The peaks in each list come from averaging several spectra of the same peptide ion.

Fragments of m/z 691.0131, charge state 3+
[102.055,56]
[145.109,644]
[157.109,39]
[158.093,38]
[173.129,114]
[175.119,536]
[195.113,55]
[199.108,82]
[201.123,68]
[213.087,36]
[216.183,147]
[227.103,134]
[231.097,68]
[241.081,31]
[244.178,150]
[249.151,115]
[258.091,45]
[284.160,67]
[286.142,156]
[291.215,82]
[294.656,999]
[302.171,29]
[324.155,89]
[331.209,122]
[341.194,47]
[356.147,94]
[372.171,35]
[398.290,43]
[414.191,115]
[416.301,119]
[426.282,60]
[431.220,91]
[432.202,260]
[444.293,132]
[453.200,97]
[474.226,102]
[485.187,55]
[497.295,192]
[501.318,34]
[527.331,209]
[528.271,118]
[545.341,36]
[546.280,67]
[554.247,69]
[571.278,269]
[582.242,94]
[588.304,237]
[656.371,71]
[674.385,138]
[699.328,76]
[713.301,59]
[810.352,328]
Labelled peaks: 102.06 [immonium E], 145.11 [cleaved tag], 157.11 [y1-H2O], 158.09 [y1-NH3], 173.13 [int SL-CO], 175.12 [y1], 195.11 [int PP], 199.11 [int EP-CO], 201.12 [int SL], 213.09 [int DP], 216.18 [a1], 227.10 [int EP], 231.10 [int TE], 244.18 [b1], 258.09 [int PC(+57.02)], 284.16 [int SLT-H2O], 286.14 [y4-NH3^2], 294.66 [y4^2], 302.17 [int SLT], 324.16 [int EPP], 331.21 [b2], 356.15 [int PEE], 372.17 [int EEI], 414.19 [int PC(+57.02)R], 416.30 [a3], 426.28 [b3-H2O], 431.22 [int SLTE], 444.29 [b3], 453.20 [int EPPE], 474.23 [y3-NH3], 485.19 [int PEEE], 527.33 [b4-H2O], 545.34 [b4], 571.28 [y4-NH3], 582.24 [int PPEEE], 588.30 [y4], 656.37 [b5-H2O], 674.39 [b5], 699.33 [y11^2], 713.30 [int PEEEID]
Peptide: (+144.10)-VSLTEPPEEEIDPC(+57.02)RR 0.90
Mods: an iTRAQ 4-plex tag on the N-terminus and carbamidomethylation on C14 | Molecular formula: C84[13C]3H143N24[15N]O31S | Intensity explained: 81% | Backbone bonds with an ion: 7 of 15 | Source protein: 4-hydroxy-3-methylbut-2-en-1-yl diphosphate synthase (ferredoxin), chloroplastic (ISPG, F4K0E8) | Taxon: Arabidopsis thaliana | Residues whose order the peaks leave open: P6-D12, P13-R15

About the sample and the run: The origin of the sample is Arabidopsis thaliana. Fragmentation by HCD.